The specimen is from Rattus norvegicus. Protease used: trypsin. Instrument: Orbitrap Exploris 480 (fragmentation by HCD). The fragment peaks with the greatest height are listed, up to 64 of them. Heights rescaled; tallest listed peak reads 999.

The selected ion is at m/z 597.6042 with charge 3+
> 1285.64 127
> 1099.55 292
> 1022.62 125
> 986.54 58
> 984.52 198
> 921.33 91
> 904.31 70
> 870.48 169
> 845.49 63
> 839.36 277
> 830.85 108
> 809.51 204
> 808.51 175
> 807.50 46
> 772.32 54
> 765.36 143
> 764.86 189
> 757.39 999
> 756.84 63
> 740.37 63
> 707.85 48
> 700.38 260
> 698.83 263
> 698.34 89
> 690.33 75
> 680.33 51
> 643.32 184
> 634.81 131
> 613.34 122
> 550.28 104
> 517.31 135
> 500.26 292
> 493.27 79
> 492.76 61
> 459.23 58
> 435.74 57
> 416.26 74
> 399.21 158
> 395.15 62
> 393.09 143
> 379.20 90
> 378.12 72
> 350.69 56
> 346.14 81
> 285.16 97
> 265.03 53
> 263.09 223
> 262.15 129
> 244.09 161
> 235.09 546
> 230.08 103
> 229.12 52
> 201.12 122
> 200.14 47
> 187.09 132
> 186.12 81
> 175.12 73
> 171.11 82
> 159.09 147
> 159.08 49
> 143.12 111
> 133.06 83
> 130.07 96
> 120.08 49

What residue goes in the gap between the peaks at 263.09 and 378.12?
Measured gap 115.03 versus residue mass 115.03: a match to aspartate (D).

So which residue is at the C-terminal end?
R, arginine.

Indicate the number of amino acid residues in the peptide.
It contains 15 residues.

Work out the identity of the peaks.
175.12 -> y1 +R | 262.15 -> y2 +S | 399.21 -> y3 +H | 500.26 -> y4 +T | 613.34 -> y5 +L | 700.38 -> y6 +S | 350.69 -> y6++ | 757.39 -> y7 +G | 379.20 -> y7++ | 870.48 -> y8 +L | 435.74 -> y8++ | 984.52 -> y9 +N | 492.76 -> y9++ | 1099.55 -> y10 +D | 550.28 -> y10++ | 1285.64 -> y11 +W | 643.32 -> y11++ | 764.86 -> y13++ +DQ | 839.36 -> y14++ +C(mmts) | 263.09 -> b2 +IC(mmts) | 378.12 -> b3 +D | 921.33 -> b7 | 740.37 -> y7-NH3 | 634.81 -> y11-NH3++ | 698.34 -> y12-H2O++ | 698.83 -> y12-NH3++ | 830.85 -> y14-NH3++ | 904.31 -> b7-NH3 | 235.09 -> a2 | 143.12 -> int(LG-CO) | 171.11 -> int(LG) | 201.12 -> int(SL) | 230.08 -> int(DN) | 244.09 -> int(DQ) | 265.03 -> int(C(mmts)D) | 285.16 -> int(NLG) | 159.09 -> immonium W

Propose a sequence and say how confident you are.
1) IC(mmts)DQWDNLGSLTHSR (confidence 99%)

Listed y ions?
y1, y2, y3, y4, y5, y6, y7, y8, y9, y10, y11, y13 and y14.

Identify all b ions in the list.
b2, b3 and b7.

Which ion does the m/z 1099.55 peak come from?
mz=1099.55; ion=y10; description=the last 10 residues (DNLGSLTHSR), charge 1+